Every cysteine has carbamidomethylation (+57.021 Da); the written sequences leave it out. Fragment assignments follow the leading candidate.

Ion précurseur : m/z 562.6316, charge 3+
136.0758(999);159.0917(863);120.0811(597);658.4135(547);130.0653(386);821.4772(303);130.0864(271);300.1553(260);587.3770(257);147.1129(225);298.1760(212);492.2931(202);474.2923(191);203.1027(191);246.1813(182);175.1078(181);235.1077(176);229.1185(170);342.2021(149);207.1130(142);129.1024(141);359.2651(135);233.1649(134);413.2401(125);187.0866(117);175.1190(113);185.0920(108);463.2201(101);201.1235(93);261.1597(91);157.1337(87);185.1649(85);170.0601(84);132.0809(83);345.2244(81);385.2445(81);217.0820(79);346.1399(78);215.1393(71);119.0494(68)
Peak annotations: 147.11 (y_1), 246.18 (y_2), 359.27 (y_3), 474.29 (y_4), 587.38 (y_5), 658.41 (y_6), 821.48 (y_7), 203.10 (b_2), 129.10 (y_1-H2O), 130.09 (y_1-NH3), 185.09 (b_2-H2O), 298.18 (b_3-H2O), 175.11 (a_2), 201.12 (int LD-CO), 207.11 (int FS-CO), 215.14 (int TI), 217.08 (int SE), 229.12 (int LD), 233.16 (int IF-CO), 235.11 (int FS), 261.16 (int IF), 300.16 (int ALD), 342.20 (int LDL), 413.24 (int ALDL), 463.22 (int YALD), 120.08 (F immonium), 136.08 (Y immonium), 159.09 (W immonium)
First choice: TTIFSEWYALDLVK 0.99
Modified residues: none | Elemental formula: C81H120N16O23 | Bonds covered: 8 of 13 | Taxon: Aliivibrio salmonicida | Neutral mass: 1684.873 Da

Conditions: Derived from Aliivibrio salmonicida LFI1238. The study tests whether the fish pathogen Aliivibrio salmonicida LFI1238 can degrade and use chitin despite gene decay in its chitinolytic pathway. Proteomics was done on cultures grown on beta-chitin as the sole carbon source, split into supernatant, cell pellet and substrate-bound fractions, to detect the chitinase and lytic polysaccharide monooxygenases. Experimental condition: strain: LFI1238; medium: minimal medium with 1% beta-chitin as sole carbon source; time: mid-exponential phase. Digestion was done with trypsin. Instrument = Q Exactive; fragmentation = HCD.